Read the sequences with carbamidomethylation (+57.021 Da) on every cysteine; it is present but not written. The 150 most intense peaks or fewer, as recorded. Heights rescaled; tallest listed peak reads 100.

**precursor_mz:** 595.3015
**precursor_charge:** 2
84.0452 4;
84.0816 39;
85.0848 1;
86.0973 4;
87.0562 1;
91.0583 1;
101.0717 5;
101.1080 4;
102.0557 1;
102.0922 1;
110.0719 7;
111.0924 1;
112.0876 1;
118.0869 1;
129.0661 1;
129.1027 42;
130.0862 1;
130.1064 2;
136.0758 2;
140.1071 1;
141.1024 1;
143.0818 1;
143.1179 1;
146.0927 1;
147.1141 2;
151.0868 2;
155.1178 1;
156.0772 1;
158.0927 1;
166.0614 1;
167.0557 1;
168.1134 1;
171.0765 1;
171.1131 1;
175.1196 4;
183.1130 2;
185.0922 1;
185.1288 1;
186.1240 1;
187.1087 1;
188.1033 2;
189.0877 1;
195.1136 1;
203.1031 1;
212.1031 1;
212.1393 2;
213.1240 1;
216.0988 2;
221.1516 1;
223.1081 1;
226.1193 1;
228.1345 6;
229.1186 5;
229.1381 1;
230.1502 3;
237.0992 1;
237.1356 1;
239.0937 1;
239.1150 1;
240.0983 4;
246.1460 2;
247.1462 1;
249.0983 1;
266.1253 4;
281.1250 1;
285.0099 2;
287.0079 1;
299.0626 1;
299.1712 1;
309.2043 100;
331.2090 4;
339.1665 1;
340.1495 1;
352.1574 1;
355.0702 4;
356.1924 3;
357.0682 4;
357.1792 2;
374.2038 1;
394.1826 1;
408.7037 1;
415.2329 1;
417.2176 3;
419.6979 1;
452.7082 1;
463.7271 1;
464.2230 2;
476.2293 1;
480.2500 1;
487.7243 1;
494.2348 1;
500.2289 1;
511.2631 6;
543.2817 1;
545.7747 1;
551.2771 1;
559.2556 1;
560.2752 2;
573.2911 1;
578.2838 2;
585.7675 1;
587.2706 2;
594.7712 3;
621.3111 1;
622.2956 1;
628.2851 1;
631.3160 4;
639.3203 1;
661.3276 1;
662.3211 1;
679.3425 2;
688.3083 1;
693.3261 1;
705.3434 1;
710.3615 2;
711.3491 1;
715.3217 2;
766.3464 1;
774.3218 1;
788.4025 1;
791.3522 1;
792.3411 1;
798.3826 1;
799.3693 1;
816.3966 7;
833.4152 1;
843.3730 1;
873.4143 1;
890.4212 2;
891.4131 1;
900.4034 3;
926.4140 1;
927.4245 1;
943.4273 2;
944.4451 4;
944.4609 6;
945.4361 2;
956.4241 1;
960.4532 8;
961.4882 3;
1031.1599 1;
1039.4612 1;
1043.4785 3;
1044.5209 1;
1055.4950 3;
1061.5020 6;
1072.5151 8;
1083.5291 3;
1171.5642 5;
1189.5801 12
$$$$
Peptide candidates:
1) KTSYAQHQQV (confident)
Elemental formula: C51H80N16O17
Calculated monoisotopic mass: 1188.5887 Da
Error: -0.2 ppm
Explained intensity: 36%
Backbone bonds with an ion: 9 of 9
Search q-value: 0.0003
Observed mass: 1188.588 Da
Specificity: one end was not made by the enzyme
Fragment ions: 84.0452: immonium Q-NH3, 84.0816: immonium K-NH3, 85.0848: immonium K-NH3 isotope, 101.0717: immonium Q, 101.1080: a1, 110.0719: immonium H, 118.0869: y1, 136.0758: immonium Y, 212.1393: b2-H2O, 213.1240: b2-NH3, 228.1345: y2-H2O, 229.1186: y2-NH3, 229.1381: y2-H2O isotope, 230.1502: b2, 246.1460: y2, 299.1712: b3-H2O, 356.1924: y3-H2O, 357.1792: y3-NH3, 374.2038: y3, 394.1826: internal-QHQ, 408.7037: b7++, 463.7271: b8-H2O++, 464.2230: b8-NH3++, 480.2500: b4, 494.2348: y4-NH3, 500.2289: internal-YAQH, 511.2631: y4, 551.2771: b5, 622.2956: y5-NH3, 639.3203: y5, 661.3276: b6-H2O, 662.3211: b6-NH3, 679.3425: b6, 693.3261: y6-NH3, 710.3615: y6, 788.4025: a7, 798.3826: b7-H2O, 799.3693: b7-NH3, 816.3966: b7, 873.4143: y7, 927.4245: b8-NH3, 943.4273: y8-NH3, 944.4609: b8, 960.4532: y8, 1044.5209: a9, 1055.4950: b9-NH3, 1061.5020: y9, 1072.5151: b9

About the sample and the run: The specimen is from Mus musculus. Experimental condition: strain: NOD; material: pancreatic islets. Proteolysis: trypsin. MS used: timsTOF. Charge deconvolution was applied to those fragments whose charge was readable.